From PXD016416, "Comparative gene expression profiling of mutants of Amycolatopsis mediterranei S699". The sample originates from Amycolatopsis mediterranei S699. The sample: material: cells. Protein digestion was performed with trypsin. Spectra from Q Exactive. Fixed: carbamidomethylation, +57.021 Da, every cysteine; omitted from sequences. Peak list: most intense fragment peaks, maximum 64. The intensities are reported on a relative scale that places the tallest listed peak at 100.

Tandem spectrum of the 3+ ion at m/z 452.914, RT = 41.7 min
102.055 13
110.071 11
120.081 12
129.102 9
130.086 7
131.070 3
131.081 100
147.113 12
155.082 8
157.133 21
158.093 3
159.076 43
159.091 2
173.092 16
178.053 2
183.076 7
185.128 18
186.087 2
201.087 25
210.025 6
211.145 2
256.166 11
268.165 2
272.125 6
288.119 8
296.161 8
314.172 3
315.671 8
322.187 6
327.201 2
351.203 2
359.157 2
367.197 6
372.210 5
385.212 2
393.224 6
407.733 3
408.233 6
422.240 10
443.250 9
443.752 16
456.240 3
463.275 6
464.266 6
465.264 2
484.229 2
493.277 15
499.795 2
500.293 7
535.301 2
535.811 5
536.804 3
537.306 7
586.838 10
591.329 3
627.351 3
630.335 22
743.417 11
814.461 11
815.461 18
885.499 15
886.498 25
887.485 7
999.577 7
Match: SAEALAALHAAGFK
Confidence: 99%
Other contenders: none close
Molecular formula: C61H97N17O18; Monoisotopic mass: 1355.7197 Da; Share of listed intensity explained: 72%; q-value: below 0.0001; From protein: Probable adenylyltransferase/sulfurtransferase MoeZ (RAM_05685, A0A9R0U6I5); Position in protein: 355-368; Measured neutral mass: 1355.720 Da; Order not fixed by the main ion series: S1-A2, G12-F13
Annotation: imm(E) (102.055) | imm(H) (110.071) | imm(F) (120.081) | y1-H2O (129.102) | y1-NH3 (130.086) | a2 (131.081) | y1 (147.113) | int AL-CO (157.133) | b2 (159.076) | int AE-CO (173.092) | int AE-H2O (183.076) | int AL (185.128) | int AE (201.087) | int ALA (256.166) | int AEA (272.125) | b3 (288.119) | int EAL-H2O (296.161) | int EAL (314.172) | y6 2+ (315.671) | int ALH (322.187) | int ALAA (327.201) | y3 (351.203) | b4 (359.157) | y7 2+ (372.210) | int AALH (393.224) | y8 2+ (407.733) | y4 (422.240) | y9 2+ (443.250) | y5 (493.277) | y10 2+ (499.795) | y6 (630.335) | y7 (743.417) | y8 (814.461) | y9 (885.499)